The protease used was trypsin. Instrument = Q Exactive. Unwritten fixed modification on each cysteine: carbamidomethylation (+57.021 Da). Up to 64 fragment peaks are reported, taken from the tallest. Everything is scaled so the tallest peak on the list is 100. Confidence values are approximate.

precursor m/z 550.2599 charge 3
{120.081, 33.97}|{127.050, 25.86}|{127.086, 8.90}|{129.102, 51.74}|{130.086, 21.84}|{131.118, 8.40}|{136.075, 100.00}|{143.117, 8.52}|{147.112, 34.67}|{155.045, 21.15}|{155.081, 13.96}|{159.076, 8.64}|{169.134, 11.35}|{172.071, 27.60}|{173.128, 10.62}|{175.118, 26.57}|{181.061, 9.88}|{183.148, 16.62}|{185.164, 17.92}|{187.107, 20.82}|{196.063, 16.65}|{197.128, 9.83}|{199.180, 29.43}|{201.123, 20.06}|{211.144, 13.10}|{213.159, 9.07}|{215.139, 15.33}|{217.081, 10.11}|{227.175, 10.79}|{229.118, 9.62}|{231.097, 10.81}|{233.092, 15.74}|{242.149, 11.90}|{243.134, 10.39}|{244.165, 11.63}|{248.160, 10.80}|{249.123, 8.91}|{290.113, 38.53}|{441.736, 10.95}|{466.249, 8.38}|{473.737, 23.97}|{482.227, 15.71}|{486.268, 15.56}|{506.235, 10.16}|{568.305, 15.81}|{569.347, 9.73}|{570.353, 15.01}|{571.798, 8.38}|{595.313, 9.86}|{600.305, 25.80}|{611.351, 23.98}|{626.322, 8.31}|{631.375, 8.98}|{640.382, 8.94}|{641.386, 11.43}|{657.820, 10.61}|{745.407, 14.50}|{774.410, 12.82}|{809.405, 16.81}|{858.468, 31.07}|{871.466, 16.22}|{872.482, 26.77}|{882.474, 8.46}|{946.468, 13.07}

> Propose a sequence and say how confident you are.
GNYDGPVHDVISM[Oxidation]TK (99%)

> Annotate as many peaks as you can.
y1 (147.112), y2 (248.160), y4 (482.227), y5 (595.313), y7 (809.405), y8 (946.468), y8++ (473.737), y10++ (571.798), y11++ (600.305), y12++ (657.820), b2 (172.071), y1-H2O (129.102), y1-NH3 (130.086), y7-CH4SO (745.407), y8-CH4SO++ (441.736), y11-CH4SO++ (568.305), b2-NH3 (155.045), immonium Y (136.075)

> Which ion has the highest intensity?
What appears at m/z 136.075 is immonium Y, namely the immonium ion of tyrosine.

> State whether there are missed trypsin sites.
None were missed.

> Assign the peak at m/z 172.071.
Peak at m/z 172.071, assigned b2: the first 2 residues (GN), charge 1+.

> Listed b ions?
b2.